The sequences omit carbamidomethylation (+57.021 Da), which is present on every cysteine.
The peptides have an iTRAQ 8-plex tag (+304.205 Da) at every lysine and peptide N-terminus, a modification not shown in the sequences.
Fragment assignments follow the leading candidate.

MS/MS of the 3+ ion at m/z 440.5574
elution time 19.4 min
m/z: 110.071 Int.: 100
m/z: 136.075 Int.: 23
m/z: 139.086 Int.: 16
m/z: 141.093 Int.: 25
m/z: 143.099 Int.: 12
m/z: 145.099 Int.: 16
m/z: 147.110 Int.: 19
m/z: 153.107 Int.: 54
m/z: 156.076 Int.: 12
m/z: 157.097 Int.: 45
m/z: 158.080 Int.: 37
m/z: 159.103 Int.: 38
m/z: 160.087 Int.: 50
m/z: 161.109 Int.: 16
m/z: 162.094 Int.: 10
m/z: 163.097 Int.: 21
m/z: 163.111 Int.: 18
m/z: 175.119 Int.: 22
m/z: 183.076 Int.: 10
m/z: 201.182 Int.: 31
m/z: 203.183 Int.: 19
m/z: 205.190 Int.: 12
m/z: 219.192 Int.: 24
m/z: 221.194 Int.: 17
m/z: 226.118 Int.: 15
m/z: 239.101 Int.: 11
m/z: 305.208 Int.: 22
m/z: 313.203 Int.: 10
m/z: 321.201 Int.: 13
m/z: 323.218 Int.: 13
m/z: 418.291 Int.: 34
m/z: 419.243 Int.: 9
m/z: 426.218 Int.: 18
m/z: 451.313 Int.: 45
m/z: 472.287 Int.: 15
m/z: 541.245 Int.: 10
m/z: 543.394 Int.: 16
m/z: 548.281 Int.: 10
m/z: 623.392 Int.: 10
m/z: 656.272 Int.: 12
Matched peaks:
175.119 → y1
426.218 → y3
541.245 → y4
656.272 → y5
418.291 → b1
110.071 → imm. H
Ranked matches:
- LM[Oxidation]VDDHNR (prob. 0.99)
Chemical formula: C47[13C]7H90N17[15N]O18S
Calculated mass: 1318.6606 Da
Taxon: Penaeus vannamei

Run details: The biological source of the sample is Penaeus vannamei. Experimental condition: material: hepatopancreas; treatment: white spot syndrome virus infection; time: 12 h post infection. Digestion was done with trypsin. Mass spectrometer used: Q Exactive HF.